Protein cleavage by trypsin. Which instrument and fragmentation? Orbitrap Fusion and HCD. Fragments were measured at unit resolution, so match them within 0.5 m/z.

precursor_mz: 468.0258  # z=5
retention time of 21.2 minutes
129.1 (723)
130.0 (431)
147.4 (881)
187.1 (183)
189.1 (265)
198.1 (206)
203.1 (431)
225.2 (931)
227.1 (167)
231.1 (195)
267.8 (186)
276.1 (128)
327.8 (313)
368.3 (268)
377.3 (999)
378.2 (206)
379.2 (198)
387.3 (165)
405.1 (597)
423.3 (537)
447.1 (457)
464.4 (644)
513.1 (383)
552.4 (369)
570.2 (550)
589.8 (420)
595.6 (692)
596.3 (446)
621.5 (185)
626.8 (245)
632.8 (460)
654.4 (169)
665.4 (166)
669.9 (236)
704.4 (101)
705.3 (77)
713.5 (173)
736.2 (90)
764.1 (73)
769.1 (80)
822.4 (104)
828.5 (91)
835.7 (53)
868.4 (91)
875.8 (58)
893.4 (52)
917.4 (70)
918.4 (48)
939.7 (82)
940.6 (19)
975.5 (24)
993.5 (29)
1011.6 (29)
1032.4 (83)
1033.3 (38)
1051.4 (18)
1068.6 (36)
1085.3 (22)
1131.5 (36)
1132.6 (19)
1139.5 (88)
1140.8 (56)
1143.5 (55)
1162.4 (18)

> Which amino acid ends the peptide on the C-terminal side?
Lysine, symbol K.

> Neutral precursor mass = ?
2335.093 Da [(m/z − 1.00728) × 5].

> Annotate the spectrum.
[(147.4, "y1"), (276.1, "y2"), (654.4, "y5"), (327.8, "y5++"), (377.3, "y6++"), (868.4, "y7"), (939.7, "y8"), (1068.6, "y9"), (1139.5, "y10"), (570.2, "y10++"), (669.9, "y12++"), (447.1, "y12+++"), (713.5, "y13++"), (835.7, "y15++"), (225.2, "b2"), (423.3, "b4"), (552.4, "b5"), (129.1, "y1-H2O"), (387.3, "y3-NH3"), (704.4, "y13-H2O++"), (769.1, "y14-H2O++"), (464.4, "precursor-H2O^5"), (940.6, "y8 isotope")]

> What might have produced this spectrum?
* HSPTEDDESAKAEADVHLKEK 0.99

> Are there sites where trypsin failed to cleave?
The sequence shows 2: after K11 and K19.

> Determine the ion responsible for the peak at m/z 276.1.
m/z 276.1 is labelled y2, which refers to the last 2 residues (EK), charge 1+.

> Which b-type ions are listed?
b2, b4 and b5.

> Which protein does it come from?
Microtubule-associated protein 1B (Map1b, P14873), residues 966 to 986.